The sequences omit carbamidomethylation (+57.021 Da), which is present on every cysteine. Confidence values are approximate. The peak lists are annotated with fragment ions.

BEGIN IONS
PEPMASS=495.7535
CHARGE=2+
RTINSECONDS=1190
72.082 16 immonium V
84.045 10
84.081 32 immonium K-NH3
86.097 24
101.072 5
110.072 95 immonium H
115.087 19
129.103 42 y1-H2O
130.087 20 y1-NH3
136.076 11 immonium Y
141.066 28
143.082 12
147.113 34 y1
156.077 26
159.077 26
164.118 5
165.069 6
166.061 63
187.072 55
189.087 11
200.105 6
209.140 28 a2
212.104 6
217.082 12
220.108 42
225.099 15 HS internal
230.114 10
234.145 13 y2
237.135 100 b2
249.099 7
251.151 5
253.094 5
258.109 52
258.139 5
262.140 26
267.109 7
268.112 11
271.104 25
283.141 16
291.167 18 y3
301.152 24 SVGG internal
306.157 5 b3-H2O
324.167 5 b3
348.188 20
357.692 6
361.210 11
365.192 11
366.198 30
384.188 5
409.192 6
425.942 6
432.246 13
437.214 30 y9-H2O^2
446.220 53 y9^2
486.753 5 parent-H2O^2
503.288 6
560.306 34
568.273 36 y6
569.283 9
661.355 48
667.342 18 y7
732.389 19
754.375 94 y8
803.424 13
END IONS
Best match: VHSVGGYGSK, firm
Calculated monoisotopic mass: 989.4930 Da | Precursor mass error: -0.6 ppm | Share of listed intensity explained: 48% | Bond coverage: 7 of 9 | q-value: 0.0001 | Precursor neutral mass: 989.492 Da | Residues whose order the peaks leave open: G5-Y7

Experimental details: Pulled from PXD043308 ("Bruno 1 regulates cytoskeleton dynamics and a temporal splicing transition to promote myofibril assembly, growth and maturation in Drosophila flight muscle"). Source organism: Drosophila melanogaster. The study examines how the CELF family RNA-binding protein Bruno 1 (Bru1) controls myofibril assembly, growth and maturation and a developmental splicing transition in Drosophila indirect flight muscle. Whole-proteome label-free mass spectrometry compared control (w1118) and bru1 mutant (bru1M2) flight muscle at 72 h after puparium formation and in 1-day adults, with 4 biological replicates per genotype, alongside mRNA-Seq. The sample: material: flight muscle. Proteins were subjected to digestion with trypsin. MS instrument: Q Exactive HF | fragmentation: HCD.